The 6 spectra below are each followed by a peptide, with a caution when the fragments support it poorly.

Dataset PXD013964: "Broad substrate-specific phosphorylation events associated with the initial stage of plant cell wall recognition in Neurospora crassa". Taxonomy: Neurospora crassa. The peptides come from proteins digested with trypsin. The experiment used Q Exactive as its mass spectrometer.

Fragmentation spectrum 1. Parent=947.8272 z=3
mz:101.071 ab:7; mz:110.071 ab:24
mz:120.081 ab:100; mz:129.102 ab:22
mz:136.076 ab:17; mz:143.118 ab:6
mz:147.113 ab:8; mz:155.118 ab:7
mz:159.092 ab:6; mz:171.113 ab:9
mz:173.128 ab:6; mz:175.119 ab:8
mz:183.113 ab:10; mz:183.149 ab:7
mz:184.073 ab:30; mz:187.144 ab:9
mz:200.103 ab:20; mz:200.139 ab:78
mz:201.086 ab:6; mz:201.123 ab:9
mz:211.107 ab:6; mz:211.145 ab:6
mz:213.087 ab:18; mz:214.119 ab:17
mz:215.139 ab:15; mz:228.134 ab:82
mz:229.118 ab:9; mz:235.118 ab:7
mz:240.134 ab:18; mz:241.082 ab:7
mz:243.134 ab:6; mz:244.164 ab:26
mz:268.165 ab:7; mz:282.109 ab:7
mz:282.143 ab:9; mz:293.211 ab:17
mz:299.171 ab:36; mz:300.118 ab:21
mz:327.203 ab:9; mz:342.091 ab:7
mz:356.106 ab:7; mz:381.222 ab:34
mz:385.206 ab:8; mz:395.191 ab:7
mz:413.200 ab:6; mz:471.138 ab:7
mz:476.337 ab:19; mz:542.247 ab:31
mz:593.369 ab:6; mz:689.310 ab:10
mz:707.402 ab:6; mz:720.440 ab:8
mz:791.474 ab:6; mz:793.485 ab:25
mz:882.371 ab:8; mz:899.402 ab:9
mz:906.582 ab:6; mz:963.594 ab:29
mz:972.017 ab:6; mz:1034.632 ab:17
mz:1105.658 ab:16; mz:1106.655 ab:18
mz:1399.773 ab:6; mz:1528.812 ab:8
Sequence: NLAQEDDIPDSLEFFAAGLSLIVHPK isolated at M+2 0.90
Molecular formula: C129H199N31O41
Matched intensity: 72%
From protein: coproporphyrinogen oxidase (NCU01546, F5H9D4)
Observed mass: 2840.460 Da (M+2 peak)
Peak annotations:
mz:101.071 ab:7 = imm. Q; mz:110.071 ab:24 = imm. H
mz:120.081 ab:100 = imm. F; mz:129.102 ab:22 = y1-H2O
mz:136.076 ab:17 = ?; mz:143.118 ab:6 = internal GL-CO
mz:147.113 ab:8 = y1; mz:155.118 ab:7 = ?
mz:159.092 ab:6 = ?; mz:171.113 ab:9 = internal GL
mz:173.128 ab:6 = internal SL-CO; mz:175.119 ab:8 = ?
mz:183.113 ab:10 = internal SL-H2O; mz:183.149 ab:7 = internal IP-CO
mz:184.073 ab:30 = ?; mz:187.144 ab:9 = ?
mz:200.103 ab:20 = internal AQ; mz:200.139 ab:78 = a2
mz:201.086 ab:6 = ?; mz:201.123 ab:9 = internal SL
mz:211.107 ab:6 = b2-NH3; mz:211.145 ab:6 = internal IP
mz:213.087 ab:18 = internal PD; mz:214.119 ab:17 = ?
mz:215.139 ab:15 = internal LE-CO; mz:228.134 ab:82 = b2
mz:229.118 ab:9 = internal DI; mz:235.118 ab:7 = internal HP
mz:240.134 ab:18 = ?; mz:241.082 ab:7 = ?
mz:243.134 ab:6 = internal LE; mz:244.164 ab:26 = y2
mz:268.165 ab:7 = ?; mz:282.109 ab:7 = internal PDS-H2O
mz:282.143 ab:9 = b3-NH3; mz:293.211 ab:17 = ?
mz:299.171 ab:36 = b3; mz:300.118 ab:21 = internal PDS
mz:327.203 ab:9 = ?; mz:342.091 ab:7 = ?
mz:356.106 ab:7 = ?; mz:381.222 ab:34 = y3
mz:385.206 ab:8 = ?; mz:395.191 ab:7 = ?
mz:413.200 ab:6 = internal IPDS; mz:471.138 ab:7 = ?
mz:476.337 ab:19 = ?; mz:542.247 ab:31 = ?
mz:593.369 ab:6 = y5; mz:689.310 ab:10 = internal PDSLEF
mz:707.402 ab:6 = ?; mz:720.440 ab:8 = ?
mz:791.474 ab:6 = ?; mz:793.485 ab:25 = y7
mz:882.371 ab:8 = b8-NH3; mz:899.402 ab:9 = b8
mz:906.582 ab:6 = y8; mz:963.594 ab:29 = y9
mz:972.017 ab:6 = ?; mz:1034.632 ab:17 = y10
mz:1105.658 ab:16 = y11; mz:1106.655 ab:18 = y11 13C
mz:1399.773 ab:6 = ?; mz:1528.812 ab:8 = ?

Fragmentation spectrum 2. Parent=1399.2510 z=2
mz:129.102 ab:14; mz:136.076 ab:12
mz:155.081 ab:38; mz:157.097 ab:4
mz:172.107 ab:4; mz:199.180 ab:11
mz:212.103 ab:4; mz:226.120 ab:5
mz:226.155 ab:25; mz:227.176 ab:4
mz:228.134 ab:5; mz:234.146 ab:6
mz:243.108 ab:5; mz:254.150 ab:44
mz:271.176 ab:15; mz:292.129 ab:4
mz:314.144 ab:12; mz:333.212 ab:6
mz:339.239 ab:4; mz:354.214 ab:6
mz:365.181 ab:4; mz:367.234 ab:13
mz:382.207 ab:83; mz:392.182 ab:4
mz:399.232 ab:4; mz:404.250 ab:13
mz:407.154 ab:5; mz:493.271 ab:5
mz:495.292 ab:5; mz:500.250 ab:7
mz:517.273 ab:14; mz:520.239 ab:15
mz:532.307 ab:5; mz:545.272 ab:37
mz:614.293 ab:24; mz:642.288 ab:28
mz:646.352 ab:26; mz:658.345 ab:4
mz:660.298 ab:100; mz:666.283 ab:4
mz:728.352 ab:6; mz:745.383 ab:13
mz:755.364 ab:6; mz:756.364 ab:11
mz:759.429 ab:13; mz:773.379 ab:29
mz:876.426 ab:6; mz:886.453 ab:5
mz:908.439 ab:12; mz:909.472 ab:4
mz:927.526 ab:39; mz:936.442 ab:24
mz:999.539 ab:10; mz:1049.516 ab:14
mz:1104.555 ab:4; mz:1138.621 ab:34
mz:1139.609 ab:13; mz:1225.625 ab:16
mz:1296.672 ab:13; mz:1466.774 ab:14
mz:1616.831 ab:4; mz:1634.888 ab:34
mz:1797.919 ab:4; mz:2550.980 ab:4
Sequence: LLPGVQYDIYPAGIASPNPALNQAVSK isolated at M+1 0.99
Molecular formula: C128H202N32O38
Matched intensity: 61%
From protein: MIF4G domain-containing protein (NCU07868, U9WGE0)
Observed mass: 2796.487 Da (M+1 peak)
Peak annotations:
mz:129.102 ab:14 = y1-H2O; mz:136.076 ab:12 = imm. Y
mz:155.081 ab:38 = ?; mz:157.097 ab:4 = ?
mz:172.107 ab:4 = ?; mz:199.180 ab:11 = a2
mz:212.103 ab:4 = ?; mz:226.120 ab:5 = internal PAG
mz:226.155 ab:25 = ?; mz:227.176 ab:4 = b2
mz:228.134 ab:5 = ?; mz:234.146 ab:6 = y2
mz:243.108 ab:5 = ?; mz:254.150 ab:44 = internal PGV
mz:271.176 ab:15 = ?; mz:292.129 ab:4 = ?
mz:314.144 ab:12 = internal NQA; mz:333.212 ab:6 = y3
mz:339.239 ab:4 = ?; mz:354.214 ab:6 = ?
mz:365.181 ab:4 = ?; mz:367.234 ab:13 = internal LPGV
mz:382.207 ab:83 = internal PGVQ; mz:392.182 ab:4 = internal YDI
mz:399.232 ab:4 = ?; mz:404.250 ab:13 = y4
mz:407.154 ab:5 = internal QYD; mz:493.271 ab:5 = ?
mz:495.292 ab:5 = ?; mz:500.250 ab:7 = ?
mz:517.273 ab:14 = ?; mz:520.239 ab:15 = internal QYDI
mz:532.307 ab:5 = y5; mz:545.272 ab:37 = internal PGVQY
mz:614.293 ab:24 = ?; mz:642.288 ab:28 = ?
mz:646.352 ab:26 = y6; mz:658.345 ab:4 = ?
mz:660.298 ab:100 = internal PGVQYD; mz:666.283 ab:4 = ?
mz:728.352 ab:6 = ?; mz:745.383 ab:13 = ?
mz:755.364 ab:6 = ?; mz:756.364 ab:11 = ?
mz:759.429 ab:13 = y7; mz:773.379 ab:29 = ?
mz:876.426 ab:6 = ?; mz:886.453 ab:5 = b8
mz:908.439 ab:12 = ?; mz:909.472 ab:4 = ?
mz:927.526 ab:39 = y9; mz:936.442 ab:24 = ?
mz:999.539 ab:10 = b9; mz:1049.516 ab:14 = ?
mz:1104.555 ab:4 = ?; mz:1138.621 ab:34 = y11
mz:1139.609 ab:13 = ?; mz:1225.625 ab:16 = ?
mz:1296.672 ab:13 = y13; mz:1466.774 ab:14 = y15
mz:1616.831 ab:4 = ?; mz:1634.888 ab:34 = y17
mz:1797.919 ab:4 = y18; mz:2550.980 ab:4 = ?

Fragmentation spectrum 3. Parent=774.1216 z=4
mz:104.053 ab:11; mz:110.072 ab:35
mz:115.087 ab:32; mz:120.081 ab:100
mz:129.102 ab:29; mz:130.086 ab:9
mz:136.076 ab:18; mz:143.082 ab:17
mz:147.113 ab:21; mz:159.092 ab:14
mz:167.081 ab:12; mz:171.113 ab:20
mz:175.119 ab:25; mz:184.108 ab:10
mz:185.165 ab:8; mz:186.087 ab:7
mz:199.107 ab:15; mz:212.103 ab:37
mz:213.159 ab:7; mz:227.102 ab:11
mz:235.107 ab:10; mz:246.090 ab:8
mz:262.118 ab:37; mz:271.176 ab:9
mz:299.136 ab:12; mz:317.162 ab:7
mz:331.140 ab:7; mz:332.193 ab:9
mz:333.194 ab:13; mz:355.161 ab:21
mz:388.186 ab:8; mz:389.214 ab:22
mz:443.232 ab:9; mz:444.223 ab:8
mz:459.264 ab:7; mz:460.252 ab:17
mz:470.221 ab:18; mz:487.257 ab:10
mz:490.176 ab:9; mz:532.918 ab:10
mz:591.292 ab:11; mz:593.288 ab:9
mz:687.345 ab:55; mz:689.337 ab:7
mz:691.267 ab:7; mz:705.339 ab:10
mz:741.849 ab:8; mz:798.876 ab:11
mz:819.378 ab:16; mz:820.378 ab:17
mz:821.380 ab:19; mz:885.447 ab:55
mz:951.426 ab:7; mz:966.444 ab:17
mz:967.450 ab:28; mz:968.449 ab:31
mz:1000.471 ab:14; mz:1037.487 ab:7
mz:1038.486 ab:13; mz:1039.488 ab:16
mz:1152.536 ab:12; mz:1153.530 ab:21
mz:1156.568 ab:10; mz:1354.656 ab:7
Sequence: AAPN(+0.98)SSIFLFHAC(+57.02)AHNPTGVDPTPEQWK 0.35; alternatively AAPNSSIFLFHAC(+57.02)AHNPTGVDPTPEQWK isolated at M+1 0.25; alternatively AAPNSSIFLFHAC(+57.02)AHN(+0.98)PTGVDPTPEQWK 0.25
From protein: Aspartate aminotransferase (NCU08411, V5IQA2)
Observed mass: 3092.457 Da
Peak annotations (first sequence):
mz:104.053 ab:11 = ?; mz:110.072 ab:35 = imm. H
mz:115.087 ab:32 = a2; mz:120.081 ab:100 = imm. F
mz:129.102 ab:29 = y1-H2O; mz:130.086 ab:9 = y1-NH3
mz:136.076 ab:18 = ?; mz:143.082 ab:17 = b2
mz:147.113 ab:21 = y1; mz:159.092 ab:14 = imm. W
mz:167.081 ab:12 = ?; mz:171.113 ab:20 = internal PT-CO
mz:175.119 ab:25 = ?; mz:184.108 ab:10 = internal NP-CO
mz:185.165 ab:8 = ?; mz:186.087 ab:7 = ?
mz:199.107 ab:15 = internal PT; mz:212.103 ab:37 = internal NP
mz:213.159 ab:7 = ?; mz:227.102 ab:11 = internal PE
mz:235.107 ab:10 = ?; mz:246.090 ab:8 = ?
mz:262.118 ab:37 = ?; mz:271.176 ab:9 = ?
mz:299.136 ab:12 = ?; mz:317.162 ab:7 = ?
mz:331.140 ab:7 = ?; mz:332.193 ab:9 = ?
mz:333.194 ab:13 = y2; mz:355.161 ab:21 = b4
mz:388.186 ab:8 = ?; mz:389.214 ab:22 = ?
mz:443.232 ab:9 = y7++; mz:444.223 ab:8 = y3-NH3
mz:459.264 ab:7 = ?; mz:460.252 ab:17 = ?
mz:470.221 ab:18 = internal PTGVD; mz:487.257 ab:10 = ?
mz:490.176 ab:9 = ?; mz:532.918 ab:10 = ?
mz:591.292 ab:11 = ?; mz:593.288 ab:9 = ?
mz:687.345 ab:55 = y5; mz:689.337 ab:7 = ?
mz:691.267 ab:7 = ?; mz:705.339 ab:10 = ?
mz:741.849 ab:8 = ?; mz:798.876 ab:11 = ?
mz:819.378 ab:16 = ?; mz:820.378 ab:17 = ?
mz:821.380 ab:19 = ?; mz:885.447 ab:55 = y7
mz:951.426 ab:7 = ?; mz:966.444 ab:17 = ?
mz:967.450 ab:28 = ?; mz:968.449 ab:31 = ?
mz:1000.471 ab:14 = y8; mz:1037.487 ab:7 = ?
mz:1038.486 ab:13 = b20-H2O++; mz:1039.488 ab:16 = ?
mz:1152.536 ab:12 = ?; mz:1153.530 ab:21 = b22++
mz:1156.568 ab:10 = y10; mz:1354.656 ab:7 = y12

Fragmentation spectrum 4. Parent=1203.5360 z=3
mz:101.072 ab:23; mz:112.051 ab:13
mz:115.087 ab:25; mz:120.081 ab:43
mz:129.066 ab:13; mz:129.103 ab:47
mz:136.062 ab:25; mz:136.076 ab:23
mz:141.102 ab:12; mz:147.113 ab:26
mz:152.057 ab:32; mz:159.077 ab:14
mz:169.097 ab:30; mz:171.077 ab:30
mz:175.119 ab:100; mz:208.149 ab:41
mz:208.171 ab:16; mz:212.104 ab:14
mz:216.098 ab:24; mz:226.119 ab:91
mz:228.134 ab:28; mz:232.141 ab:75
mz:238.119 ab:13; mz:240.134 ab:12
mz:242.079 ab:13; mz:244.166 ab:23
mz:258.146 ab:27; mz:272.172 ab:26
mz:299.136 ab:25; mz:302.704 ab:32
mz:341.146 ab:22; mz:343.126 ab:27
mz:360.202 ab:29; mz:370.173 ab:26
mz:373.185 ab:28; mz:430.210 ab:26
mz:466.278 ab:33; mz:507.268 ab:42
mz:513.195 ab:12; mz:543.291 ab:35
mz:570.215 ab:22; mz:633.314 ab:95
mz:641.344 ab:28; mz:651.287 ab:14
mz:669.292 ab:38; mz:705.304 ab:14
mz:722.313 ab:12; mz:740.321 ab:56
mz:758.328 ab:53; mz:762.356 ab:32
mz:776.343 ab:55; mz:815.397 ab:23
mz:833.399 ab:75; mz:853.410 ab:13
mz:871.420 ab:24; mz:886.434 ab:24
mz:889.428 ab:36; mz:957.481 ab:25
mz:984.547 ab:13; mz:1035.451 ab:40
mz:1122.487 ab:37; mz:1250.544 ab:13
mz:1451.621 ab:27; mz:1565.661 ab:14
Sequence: DGSTSTGVAIPQFGLGSQAAVNGGSGASSDAEGS(+79.97)FQGR isolated at M+1 0.85
Molecular formula: C145H228N45O61P
Matched intensity: 61%
From protein: RanBD1 domain-containing protein (NCU06644, Q1K6W4)
Observed mass: 3607.586 Da (M+1 peak)
Peak annotations:
mz:101.072 ab:23 = imm. Q; mz:112.051 ab:13 = ?
mz:115.087 ab:25 = ?; mz:120.081 ab:43 = imm. F
mz:129.066 ab:13 = internal GA; mz:129.103 ab:47 = ?
mz:136.062 ab:25 = ?; mz:136.076 ab:23 = ?
mz:141.102 ab:12 = ?; mz:147.113 ab:26 = ?
mz:152.057 ab:32 = ?; mz:159.077 ab:14 = internal TG
mz:169.097 ab:30 = ?; mz:171.077 ab:30 = ?
mz:175.119 ab:100 = y1; mz:208.149 ab:41 = ?
mz:208.171 ab:16 = ?; mz:212.104 ab:14 = ?
mz:216.098 ab:24 = internal SQ; mz:226.119 ab:91 = internal PQ
mz:228.134 ab:28 = internal GVA; mz:232.141 ab:75 = y2
mz:238.119 ab:13 = ?; mz:240.134 ab:12 = internal TGV-H2O
mz:242.079 ab:13 = b3-H2O; mz:244.166 ab:23 = ?
mz:258.146 ab:27 = internal TGV; mz:272.172 ab:26 = ?
mz:299.136 ab:25 = ?; mz:302.704 ab:32 = ?
mz:341.146 ab:22 = ?; mz:343.126 ab:27 = b4-H2O
mz:360.202 ab:29 = y3; mz:370.173 ab:26 = ?
mz:373.185 ab:28 = internal PQF; mz:430.210 ab:26 = internal PQFG
mz:466.278 ab:33 = ?; mz:507.268 ab:42 = y4
mz:513.195 ab:12 = ?; mz:543.291 ab:35 = internal PQFGL
mz:570.215 ab:22 = ?; mz:633.314 ab:95 = y6-H3PO4
mz:641.344 ab:28 = ?; mz:651.287 ab:14 = ?
mz:669.292 ab:38 = y14-H3PO4++; mz:705.304 ab:14 = b8
mz:722.313 ab:12 = ?; mz:740.321 ab:56 = ?
mz:758.328 ab:53 = b9-H2O; mz:762.356 ab:32 = y7-H3PO4
mz:776.343 ab:55 = b9; mz:815.397 ab:23 = ?
mz:833.399 ab:75 = y8-H3PO4; mz:853.410 ab:13 = ?
mz:871.420 ab:24 = b10-H2O; mz:886.434 ab:24 = ?
mz:889.428 ab:36 = b10; mz:957.481 ab:25 = ?
mz:984.547 ab:13 = ?; mz:1035.451 ab:40 = y10-H3PO4
mz:1122.487 ab:37 = y11-H3PO4; mz:1250.544 ab:13 = y13-H3PO4
mz:1451.621 ab:27 = y16-H3PO4; mz:1565.661 ab:14 = y17-H3PO4

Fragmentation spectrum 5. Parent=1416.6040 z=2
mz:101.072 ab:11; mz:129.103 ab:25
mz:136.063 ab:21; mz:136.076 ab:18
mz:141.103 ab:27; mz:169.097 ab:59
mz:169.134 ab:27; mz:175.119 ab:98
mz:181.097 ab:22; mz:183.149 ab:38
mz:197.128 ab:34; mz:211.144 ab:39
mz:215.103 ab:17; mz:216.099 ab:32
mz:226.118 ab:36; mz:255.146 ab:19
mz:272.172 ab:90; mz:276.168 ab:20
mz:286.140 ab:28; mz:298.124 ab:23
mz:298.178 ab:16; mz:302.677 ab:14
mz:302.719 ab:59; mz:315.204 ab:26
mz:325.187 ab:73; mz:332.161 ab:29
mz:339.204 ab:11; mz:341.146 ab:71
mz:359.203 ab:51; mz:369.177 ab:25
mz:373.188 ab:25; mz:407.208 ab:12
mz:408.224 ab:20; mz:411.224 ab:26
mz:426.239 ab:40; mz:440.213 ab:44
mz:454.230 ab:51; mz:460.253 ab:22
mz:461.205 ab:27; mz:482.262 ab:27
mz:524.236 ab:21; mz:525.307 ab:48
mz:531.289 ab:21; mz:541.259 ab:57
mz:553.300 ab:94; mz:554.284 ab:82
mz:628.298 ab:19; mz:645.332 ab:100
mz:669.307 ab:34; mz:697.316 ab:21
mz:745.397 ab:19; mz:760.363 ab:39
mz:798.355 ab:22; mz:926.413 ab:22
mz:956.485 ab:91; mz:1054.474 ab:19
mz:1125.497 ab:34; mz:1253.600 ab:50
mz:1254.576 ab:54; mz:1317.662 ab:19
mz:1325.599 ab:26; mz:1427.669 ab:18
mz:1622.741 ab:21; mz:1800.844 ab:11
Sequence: VDAAT(+79.97)LPAYEAGS(+79.97)VAEAQQEDFMTR isolated at M+2 0.60; alternatively VDAAT(+79.97)LPAY(+79.97)EAGSVAEAQQEDFMTR isolated at M+2 0.20; alternatively VDAATLPAY(+79.97)EAGS(+79.97)VAEAQQEDFMTR isolated at M+2 0.10
Localization is not certain.
From protein: Amino acid permease NAAP1 (pmg, Q1K4N1)
Observed mass: 2831.193 Da (M+2 peak)
Peak annotations (first sequence):
mz:101.072 ab:11 = imm. Q; mz:129.103 ab:25 = ?
mz:136.063 ab:21 = ?; mz:136.076 ab:18 = imm. Y
mz:141.103 ab:27 = ?; mz:169.097 ab:59 = ?
mz:169.134 ab:27 = ?; mz:175.119 ab:98 = y1
mz:181.097 ab:22 = ?; mz:183.149 ab:38 = ?
mz:197.128 ab:34 = ?; mz:211.144 ab:39 = ?
mz:215.103 ab:17 = b2; mz:216.099 ab:32 = ?
mz:226.118 ab:36 = ?; mz:255.146 ab:19 = ?
mz:272.172 ab:90 = ?; mz:276.168 ab:20 = y2
mz:286.140 ab:28 = b3; mz:298.124 ab:23 = ?
mz:298.178 ab:16 = ?; mz:302.677 ab:14 = ?
mz:302.719 ab:59 = ?; mz:315.204 ab:26 = ?
mz:325.187 ab:73 = ?; mz:332.161 ab:29 = internal PAY
mz:339.204 ab:11 = ?; mz:341.146 ab:71 = ?
mz:359.203 ab:51 = ?; mz:369.177 ab:25 = ?
mz:373.188 ab:25 = ?; mz:407.208 ab:12 = y3
mz:408.224 ab:20 = ?; mz:411.224 ab:26 = ?
mz:426.239 ab:40 = ?; mz:440.213 ab:44 = b5-H3PO4
mz:454.230 ab:51 = ?; mz:460.253 ab:22 = ?
mz:461.205 ab:27 = internal PAYE; mz:482.262 ab:27 = ?
mz:524.236 ab:21 = ?; mz:525.307 ab:48 = ?
mz:531.289 ab:21 = ?; mz:541.259 ab:57 = ?
mz:553.300 ab:94 = b6-H3PO4; mz:554.284 ab:82 = y4
mz:628.298 ab:19 = ?; mz:645.332 ab:100 = ?
mz:669.307 ab:34 = y5; mz:697.316 ab:21 = ?
mz:745.397 ab:19 = ?; mz:760.363 ab:39 = ?
mz:798.355 ab:22 = y6; mz:926.413 ab:22 = y7
mz:956.485 ab:91 = ?; mz:1054.474 ab:19 = y8
mz:1125.497 ab:34 = y9; mz:1253.600 ab:50 = ?
mz:1254.576 ab:54 = ?; mz:1317.662 ab:19 = ?
mz:1325.599 ab:26 = y11; mz:1427.669 ab:18 = ?
mz:1622.741 ab:21 = ?; mz:1800.844 ab:11 = ?

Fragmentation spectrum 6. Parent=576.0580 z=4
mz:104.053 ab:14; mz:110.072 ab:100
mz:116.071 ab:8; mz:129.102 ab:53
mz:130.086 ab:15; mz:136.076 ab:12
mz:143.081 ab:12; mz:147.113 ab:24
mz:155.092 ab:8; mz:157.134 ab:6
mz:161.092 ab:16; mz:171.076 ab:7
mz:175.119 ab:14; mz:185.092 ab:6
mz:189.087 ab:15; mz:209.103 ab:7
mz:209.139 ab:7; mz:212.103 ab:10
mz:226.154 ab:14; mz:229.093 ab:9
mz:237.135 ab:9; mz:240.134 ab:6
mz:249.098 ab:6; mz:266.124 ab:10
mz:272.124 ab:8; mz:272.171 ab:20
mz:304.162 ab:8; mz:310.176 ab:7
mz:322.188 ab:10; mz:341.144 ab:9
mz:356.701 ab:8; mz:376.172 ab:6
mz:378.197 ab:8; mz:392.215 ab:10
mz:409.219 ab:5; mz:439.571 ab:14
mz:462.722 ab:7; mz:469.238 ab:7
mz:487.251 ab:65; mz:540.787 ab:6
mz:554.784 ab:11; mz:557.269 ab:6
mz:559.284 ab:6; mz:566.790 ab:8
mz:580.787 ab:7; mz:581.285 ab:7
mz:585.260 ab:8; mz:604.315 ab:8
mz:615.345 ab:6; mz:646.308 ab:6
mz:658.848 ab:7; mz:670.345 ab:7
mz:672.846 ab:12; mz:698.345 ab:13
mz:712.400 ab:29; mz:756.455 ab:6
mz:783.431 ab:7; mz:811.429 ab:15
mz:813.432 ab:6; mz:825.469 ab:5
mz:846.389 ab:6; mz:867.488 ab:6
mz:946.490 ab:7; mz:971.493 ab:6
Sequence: LAHQEVGHVHVHMIPKPNEK isolated at M+1 0.99
Molecular formula: C102H162N32O27S
Matched intensity: 57%
From protein: Adenosine 5'-monophosphoramidase HNT1 (NCU06876, Q7S3H7)
Observed mass: 2300.203 Da (M+1 peak)
Peak annotations:
mz:104.053 ab:14 = imm. M; mz:110.072 ab:100 = imm. H
mz:116.071 ab:8 = ?; mz:129.102 ab:53 = y1-H2O
mz:130.086 ab:15 = y1-NH3; mz:136.076 ab:12 = ?
mz:143.081 ab:12 = ?; mz:147.113 ab:24 = y1
mz:155.092 ab:8 = ?; mz:157.134 ab:6 = a2
mz:161.092 ab:16 = ?; mz:171.076 ab:7 = ?
mz:175.119 ab:14 = ?; mz:185.092 ab:6 = ?
mz:189.087 ab:15 = ?; mz:209.103 ab:7 = internal AH
mz:209.139 ab:7 = internal HV-CO; mz:212.103 ab:10 = internal PN
mz:226.154 ab:14 = internal PK; mz:229.093 ab:9 = ?
mz:237.135 ab:9 = internal HV; mz:240.134 ab:6 = ?
mz:249.098 ab:6 = ?; mz:266.124 ab:10 = internal HQ
mz:272.124 ab:8 = ?; mz:272.171 ab:20 = ?
mz:304.162 ab:8 = ?; mz:310.176 ab:7 = ?
mz:322.188 ab:10 = b3; mz:341.144 ab:9 = internal PNE
mz:356.701 ab:8 = y6++; mz:376.172 ab:6 = ?
mz:378.197 ab:8 = ?; mz:392.215 ab:10 = ?
mz:409.219 ab:5 = ?; mz:439.571 ab:14 = ?
mz:462.722 ab:7 = ?; mz:469.238 ab:7 = y4-H2O
mz:487.251 ab:65 = y4; mz:540.787 ab:6 = ?
mz:554.784 ab:11 = b10++; mz:557.269 ab:6 = ?
mz:559.284 ab:6 = ?; mz:566.790 ab:8 = ?
mz:580.787 ab:7 = ?; mz:581.285 ab:7 = ?
mz:585.260 ab:8 = ?; mz:604.315 ab:8 = b11++
mz:615.345 ab:6 = y5; mz:646.308 ab:6 = ?
mz:658.848 ab:7 = ?; mz:670.345 ab:7 = ?
mz:672.846 ab:12 = b12++; mz:698.345 ab:13 = ?
mz:712.400 ab:29 = y6; mz:756.455 ab:6 = ?
mz:783.431 ab:7 = y13++; mz:811.429 ab:15 = ?
mz:813.432 ab:6 = ?; mz:825.469 ab:5 = y7
mz:846.389 ab:6 = ?; mz:867.488 ab:6 = ?
mz:946.490 ab:7 = ?; mz:971.493 ab:6 = b9